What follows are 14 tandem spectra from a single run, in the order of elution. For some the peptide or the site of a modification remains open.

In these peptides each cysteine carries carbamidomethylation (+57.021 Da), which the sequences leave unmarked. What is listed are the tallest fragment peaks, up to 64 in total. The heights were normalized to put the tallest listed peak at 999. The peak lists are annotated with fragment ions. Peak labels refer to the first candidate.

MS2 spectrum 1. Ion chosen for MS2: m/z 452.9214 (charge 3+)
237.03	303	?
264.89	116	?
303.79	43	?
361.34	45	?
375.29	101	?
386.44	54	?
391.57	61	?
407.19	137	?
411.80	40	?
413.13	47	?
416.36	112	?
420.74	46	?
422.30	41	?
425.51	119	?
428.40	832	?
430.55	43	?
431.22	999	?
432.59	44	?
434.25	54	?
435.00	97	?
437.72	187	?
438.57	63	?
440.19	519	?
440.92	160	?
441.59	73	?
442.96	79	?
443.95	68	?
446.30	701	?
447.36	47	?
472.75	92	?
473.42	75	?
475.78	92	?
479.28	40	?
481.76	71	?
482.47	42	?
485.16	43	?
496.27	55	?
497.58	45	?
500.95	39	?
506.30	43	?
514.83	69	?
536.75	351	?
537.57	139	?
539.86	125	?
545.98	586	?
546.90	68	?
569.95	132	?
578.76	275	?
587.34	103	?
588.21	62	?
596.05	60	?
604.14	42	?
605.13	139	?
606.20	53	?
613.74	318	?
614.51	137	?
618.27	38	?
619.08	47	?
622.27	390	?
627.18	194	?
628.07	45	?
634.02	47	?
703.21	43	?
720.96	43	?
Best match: none found

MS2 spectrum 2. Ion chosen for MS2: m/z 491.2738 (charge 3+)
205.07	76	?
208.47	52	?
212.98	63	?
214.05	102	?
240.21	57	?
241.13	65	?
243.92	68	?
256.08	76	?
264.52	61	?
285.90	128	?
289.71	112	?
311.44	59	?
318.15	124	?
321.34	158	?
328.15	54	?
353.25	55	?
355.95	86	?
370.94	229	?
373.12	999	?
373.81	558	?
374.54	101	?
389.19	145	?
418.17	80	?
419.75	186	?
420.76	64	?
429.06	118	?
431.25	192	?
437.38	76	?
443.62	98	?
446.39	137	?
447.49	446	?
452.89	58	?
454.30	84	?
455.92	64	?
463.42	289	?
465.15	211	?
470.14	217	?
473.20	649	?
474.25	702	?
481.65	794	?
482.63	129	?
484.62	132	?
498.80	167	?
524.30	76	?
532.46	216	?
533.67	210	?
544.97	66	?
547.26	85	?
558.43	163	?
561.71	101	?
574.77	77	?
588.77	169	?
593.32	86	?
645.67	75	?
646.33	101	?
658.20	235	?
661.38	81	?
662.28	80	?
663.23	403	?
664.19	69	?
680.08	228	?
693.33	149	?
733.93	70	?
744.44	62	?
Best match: no peptide assigned

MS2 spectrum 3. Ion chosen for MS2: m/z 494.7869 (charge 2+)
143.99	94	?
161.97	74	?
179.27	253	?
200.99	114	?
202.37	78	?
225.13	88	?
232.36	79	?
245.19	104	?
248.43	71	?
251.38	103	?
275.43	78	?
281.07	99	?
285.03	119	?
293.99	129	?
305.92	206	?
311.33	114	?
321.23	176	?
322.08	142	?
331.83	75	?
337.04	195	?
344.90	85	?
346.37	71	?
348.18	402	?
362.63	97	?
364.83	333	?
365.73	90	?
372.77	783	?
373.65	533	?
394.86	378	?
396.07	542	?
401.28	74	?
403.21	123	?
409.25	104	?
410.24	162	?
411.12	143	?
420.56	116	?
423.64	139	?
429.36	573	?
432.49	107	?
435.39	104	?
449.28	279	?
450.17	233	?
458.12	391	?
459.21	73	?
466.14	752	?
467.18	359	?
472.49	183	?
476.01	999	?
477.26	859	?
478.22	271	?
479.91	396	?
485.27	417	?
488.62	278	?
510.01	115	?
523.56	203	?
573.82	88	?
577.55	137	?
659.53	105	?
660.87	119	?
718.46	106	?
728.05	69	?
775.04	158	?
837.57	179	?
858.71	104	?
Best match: unassigned

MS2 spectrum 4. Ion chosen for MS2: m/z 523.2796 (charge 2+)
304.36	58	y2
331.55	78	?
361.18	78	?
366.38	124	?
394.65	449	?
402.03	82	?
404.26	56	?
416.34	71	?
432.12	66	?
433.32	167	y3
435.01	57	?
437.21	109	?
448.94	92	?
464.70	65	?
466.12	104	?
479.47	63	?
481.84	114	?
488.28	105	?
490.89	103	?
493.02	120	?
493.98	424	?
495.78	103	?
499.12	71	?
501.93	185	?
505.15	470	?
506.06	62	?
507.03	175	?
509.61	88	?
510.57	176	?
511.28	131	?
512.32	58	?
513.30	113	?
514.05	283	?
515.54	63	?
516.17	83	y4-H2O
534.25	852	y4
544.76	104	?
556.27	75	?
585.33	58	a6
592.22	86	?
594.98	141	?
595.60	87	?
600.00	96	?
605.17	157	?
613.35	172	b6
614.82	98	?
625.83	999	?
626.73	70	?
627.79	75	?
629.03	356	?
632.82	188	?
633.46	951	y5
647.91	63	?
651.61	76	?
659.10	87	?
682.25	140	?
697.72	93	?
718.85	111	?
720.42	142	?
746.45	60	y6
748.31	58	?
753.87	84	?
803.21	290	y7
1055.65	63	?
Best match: EIGLVTEER
Match confidence: 0.95
Chemical formula: C44H76N12O17 | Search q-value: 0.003 | Species: Trichococcus patagoniensis

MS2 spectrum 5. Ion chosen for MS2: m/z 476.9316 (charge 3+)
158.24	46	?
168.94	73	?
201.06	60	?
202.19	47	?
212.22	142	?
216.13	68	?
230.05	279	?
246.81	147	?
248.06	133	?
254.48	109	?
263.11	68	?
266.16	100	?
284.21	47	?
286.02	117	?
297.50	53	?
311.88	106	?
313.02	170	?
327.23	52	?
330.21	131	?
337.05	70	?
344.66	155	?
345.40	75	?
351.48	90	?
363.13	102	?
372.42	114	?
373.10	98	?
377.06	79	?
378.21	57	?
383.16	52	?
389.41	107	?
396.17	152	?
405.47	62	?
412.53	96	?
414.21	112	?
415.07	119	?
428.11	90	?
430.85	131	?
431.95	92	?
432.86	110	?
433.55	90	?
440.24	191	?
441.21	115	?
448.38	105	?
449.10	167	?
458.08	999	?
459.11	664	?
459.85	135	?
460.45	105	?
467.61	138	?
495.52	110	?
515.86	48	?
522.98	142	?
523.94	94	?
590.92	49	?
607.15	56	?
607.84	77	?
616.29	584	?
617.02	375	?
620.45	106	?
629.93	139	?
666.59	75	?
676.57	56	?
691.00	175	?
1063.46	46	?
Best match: no confident match

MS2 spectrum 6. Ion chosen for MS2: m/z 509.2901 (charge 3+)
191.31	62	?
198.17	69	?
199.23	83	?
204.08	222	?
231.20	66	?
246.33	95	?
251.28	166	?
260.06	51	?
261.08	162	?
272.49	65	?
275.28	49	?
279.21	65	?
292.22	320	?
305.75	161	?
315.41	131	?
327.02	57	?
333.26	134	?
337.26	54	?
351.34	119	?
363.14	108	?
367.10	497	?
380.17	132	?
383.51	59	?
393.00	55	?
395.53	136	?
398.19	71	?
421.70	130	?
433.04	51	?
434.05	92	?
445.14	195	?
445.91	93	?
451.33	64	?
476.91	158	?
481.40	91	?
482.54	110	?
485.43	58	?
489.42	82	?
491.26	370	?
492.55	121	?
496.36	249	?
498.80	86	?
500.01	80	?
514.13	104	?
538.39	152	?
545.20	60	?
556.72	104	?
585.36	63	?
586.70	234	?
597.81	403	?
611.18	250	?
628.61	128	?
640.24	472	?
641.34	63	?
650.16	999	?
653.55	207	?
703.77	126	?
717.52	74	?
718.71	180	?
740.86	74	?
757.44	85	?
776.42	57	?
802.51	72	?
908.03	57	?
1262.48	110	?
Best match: no peptide assigned

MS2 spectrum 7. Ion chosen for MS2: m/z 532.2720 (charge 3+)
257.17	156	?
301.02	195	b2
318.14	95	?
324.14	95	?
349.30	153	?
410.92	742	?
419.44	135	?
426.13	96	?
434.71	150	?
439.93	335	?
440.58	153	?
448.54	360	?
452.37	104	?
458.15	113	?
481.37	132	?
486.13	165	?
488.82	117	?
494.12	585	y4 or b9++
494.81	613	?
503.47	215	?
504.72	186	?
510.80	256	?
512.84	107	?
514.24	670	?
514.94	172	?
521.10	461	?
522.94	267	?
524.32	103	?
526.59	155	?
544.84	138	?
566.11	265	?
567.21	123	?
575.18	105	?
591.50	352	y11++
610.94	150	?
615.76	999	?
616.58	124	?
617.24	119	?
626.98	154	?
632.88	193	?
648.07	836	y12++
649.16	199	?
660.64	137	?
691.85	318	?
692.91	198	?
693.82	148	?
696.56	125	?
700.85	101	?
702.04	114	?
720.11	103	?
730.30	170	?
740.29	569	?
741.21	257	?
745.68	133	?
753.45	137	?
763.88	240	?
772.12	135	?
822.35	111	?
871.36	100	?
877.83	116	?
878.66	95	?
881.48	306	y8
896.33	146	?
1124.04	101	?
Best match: NWIGRSEGSNVTFK
Match confidence: 0.40
Alternatives: other 0.60

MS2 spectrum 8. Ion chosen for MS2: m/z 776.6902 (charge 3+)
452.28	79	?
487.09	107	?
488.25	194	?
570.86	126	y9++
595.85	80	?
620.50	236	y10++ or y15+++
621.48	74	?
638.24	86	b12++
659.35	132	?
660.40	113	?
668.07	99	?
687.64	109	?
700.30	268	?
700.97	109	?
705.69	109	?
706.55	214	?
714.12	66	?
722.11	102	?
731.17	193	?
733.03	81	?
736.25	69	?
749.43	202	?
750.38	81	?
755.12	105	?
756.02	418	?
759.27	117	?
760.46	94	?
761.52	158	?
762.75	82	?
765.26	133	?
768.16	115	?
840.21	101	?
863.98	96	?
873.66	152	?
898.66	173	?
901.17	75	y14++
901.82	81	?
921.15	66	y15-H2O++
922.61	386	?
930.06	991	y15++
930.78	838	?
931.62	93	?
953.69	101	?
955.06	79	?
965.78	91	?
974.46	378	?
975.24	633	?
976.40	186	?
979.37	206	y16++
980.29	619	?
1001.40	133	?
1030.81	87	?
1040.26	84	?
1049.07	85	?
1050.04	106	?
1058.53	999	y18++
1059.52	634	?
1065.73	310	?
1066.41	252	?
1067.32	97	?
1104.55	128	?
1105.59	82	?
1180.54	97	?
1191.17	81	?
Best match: LVGTVGNDM(ox)WVSTFHSM(ox)CVR
Match confidence: 0.65
Alternatives: other 0.35

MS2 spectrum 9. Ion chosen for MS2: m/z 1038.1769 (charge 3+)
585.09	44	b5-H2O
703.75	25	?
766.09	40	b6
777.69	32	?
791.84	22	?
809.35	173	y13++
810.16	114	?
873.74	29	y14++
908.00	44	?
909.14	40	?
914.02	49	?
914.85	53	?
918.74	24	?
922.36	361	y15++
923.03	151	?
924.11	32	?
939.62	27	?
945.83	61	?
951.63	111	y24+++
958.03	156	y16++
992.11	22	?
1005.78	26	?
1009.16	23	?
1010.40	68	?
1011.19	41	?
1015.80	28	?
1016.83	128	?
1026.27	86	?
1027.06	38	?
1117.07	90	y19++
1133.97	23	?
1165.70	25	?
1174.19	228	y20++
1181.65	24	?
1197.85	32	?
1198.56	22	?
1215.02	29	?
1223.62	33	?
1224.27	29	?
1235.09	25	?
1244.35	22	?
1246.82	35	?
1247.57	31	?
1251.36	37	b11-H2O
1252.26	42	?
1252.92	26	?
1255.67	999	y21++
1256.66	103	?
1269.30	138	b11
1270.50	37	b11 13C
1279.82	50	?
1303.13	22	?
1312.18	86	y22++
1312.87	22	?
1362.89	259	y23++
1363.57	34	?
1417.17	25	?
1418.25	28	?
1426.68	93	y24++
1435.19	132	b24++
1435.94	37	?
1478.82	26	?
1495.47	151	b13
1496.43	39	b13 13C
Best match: FLQTLYNM(ox)GNAPEPNM(ox)TLMWNEKLPK
Match confidence: 0.85
Alternatives: FLQTLYNM(ox)GNAPEPNMTLM(ox)WNEKLPK 0.15
These differ only in where the modification sits.
Chemical formula: C139H214N34O41S3 | Species: Trichococcus patagoniensis

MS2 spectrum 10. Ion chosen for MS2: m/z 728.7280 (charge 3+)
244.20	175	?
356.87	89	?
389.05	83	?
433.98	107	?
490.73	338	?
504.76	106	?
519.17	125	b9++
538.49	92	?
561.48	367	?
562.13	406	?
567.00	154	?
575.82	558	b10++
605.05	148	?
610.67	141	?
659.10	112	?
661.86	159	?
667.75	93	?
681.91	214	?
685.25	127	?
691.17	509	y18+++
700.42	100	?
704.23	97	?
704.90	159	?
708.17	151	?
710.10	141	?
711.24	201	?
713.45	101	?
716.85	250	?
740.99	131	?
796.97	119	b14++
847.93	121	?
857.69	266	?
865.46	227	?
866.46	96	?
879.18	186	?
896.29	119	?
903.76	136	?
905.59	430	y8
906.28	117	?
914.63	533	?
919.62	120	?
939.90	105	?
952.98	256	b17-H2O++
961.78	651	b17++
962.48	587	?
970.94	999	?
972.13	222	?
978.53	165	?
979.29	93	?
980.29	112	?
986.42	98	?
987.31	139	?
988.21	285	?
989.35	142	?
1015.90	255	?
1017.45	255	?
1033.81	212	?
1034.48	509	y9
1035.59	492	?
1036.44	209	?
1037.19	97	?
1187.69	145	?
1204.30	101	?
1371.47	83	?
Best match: LISRKPIMPNEAELSENSR
Match confidence: 0.45
Alternatives: other 0.55

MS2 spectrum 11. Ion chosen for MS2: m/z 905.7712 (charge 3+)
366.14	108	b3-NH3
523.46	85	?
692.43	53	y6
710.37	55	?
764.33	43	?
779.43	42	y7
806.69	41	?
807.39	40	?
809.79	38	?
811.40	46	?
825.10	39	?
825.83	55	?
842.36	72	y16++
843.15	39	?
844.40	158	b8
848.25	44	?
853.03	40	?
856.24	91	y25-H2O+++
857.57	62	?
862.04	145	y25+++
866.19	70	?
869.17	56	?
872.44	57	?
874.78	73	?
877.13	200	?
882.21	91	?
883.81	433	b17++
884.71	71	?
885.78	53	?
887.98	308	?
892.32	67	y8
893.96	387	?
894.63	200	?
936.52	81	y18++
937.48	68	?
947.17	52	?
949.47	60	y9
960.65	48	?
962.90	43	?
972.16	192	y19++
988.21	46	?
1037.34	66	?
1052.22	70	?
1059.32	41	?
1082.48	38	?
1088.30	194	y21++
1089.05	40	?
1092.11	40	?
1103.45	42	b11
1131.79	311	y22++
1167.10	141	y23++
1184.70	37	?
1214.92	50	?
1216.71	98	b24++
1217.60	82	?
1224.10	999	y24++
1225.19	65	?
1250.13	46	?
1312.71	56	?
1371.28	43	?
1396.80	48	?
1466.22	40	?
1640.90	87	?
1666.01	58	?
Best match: MHNASTMAGMAFANAFLGISHSIAHK
Match confidence: 0.99
Chemical formula: C118H183N35O33S3 | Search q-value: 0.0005 | Species: Trichococcus patagoniensis

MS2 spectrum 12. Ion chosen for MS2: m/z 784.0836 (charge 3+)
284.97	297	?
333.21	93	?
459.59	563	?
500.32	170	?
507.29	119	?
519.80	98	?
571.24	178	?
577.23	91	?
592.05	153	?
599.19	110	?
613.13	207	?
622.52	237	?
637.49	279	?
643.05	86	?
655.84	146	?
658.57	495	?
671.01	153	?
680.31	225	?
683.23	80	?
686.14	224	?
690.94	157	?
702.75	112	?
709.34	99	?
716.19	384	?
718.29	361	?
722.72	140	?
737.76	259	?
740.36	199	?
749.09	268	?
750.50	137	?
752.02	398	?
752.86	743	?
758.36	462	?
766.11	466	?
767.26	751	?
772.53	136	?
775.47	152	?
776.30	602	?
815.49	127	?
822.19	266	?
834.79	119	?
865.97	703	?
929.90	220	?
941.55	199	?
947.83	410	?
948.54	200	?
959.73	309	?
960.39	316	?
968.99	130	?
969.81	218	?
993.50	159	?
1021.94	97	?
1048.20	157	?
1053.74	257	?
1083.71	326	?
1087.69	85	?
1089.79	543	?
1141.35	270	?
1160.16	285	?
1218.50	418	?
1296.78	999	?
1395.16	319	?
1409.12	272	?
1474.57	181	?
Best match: none found

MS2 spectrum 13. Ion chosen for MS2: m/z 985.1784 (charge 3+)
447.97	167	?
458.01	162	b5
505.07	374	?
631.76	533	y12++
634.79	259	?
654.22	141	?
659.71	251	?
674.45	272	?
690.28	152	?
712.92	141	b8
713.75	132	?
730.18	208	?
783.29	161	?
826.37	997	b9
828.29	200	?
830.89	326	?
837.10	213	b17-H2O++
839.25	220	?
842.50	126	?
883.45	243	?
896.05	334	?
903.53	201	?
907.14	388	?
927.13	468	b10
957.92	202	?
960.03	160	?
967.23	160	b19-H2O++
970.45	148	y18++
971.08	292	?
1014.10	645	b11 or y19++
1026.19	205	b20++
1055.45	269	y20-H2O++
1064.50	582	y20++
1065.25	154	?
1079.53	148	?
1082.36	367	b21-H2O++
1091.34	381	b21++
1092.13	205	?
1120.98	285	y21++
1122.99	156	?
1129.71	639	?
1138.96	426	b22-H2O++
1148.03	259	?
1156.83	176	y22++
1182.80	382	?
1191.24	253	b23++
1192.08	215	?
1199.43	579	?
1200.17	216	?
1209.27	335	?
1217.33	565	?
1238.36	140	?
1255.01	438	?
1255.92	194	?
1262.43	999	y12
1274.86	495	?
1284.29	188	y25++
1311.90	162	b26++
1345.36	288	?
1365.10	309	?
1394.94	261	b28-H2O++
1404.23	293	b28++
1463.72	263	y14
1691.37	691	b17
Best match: TGDIAIAAITSCTNTSNPYVMLSAGLLAK
Match confidence: 0.90
Chemical formula: C127H213N33O43S2 | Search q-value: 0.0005 | Species: Trichococcus patagoniensis

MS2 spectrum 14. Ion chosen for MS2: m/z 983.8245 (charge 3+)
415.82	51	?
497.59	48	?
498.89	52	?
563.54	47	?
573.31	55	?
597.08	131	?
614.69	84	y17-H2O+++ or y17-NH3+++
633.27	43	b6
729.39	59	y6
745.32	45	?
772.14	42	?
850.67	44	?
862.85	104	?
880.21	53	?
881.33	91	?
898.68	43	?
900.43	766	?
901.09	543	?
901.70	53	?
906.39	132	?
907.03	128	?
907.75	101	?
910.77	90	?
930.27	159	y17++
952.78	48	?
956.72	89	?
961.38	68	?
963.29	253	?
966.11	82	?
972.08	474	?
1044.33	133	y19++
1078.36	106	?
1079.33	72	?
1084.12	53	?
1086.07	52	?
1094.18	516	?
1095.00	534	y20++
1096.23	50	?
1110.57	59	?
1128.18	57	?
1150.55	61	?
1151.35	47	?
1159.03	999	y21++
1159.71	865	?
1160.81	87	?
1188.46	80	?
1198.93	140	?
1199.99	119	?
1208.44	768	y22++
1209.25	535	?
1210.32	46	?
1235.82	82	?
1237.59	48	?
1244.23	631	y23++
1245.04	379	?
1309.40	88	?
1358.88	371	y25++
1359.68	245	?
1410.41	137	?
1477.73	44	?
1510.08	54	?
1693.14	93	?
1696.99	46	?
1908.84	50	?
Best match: MTTEAVETDLVFAGLIGM(ox)IDPERPEAK
Match confidence: 0.90
Chemical formula: C128H209N31O44S2 | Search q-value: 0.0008 | Species: Trichococcus patagoniensis

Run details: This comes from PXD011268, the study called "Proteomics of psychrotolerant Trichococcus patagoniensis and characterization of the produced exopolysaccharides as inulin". The sample originates from Trichococcus patagoniensis. Sample details: strain: DSM 18806T; material: cells; treatment: growth at 30 °C; extract: French press lysate, in-gel tryptic digest; fraction: gel slice a. enzyme=trypsin. Spectra from LTQ Orbitrap, fragmentation method CID. Fragments were measured at unit resolution, so match them within 0.5 m/z.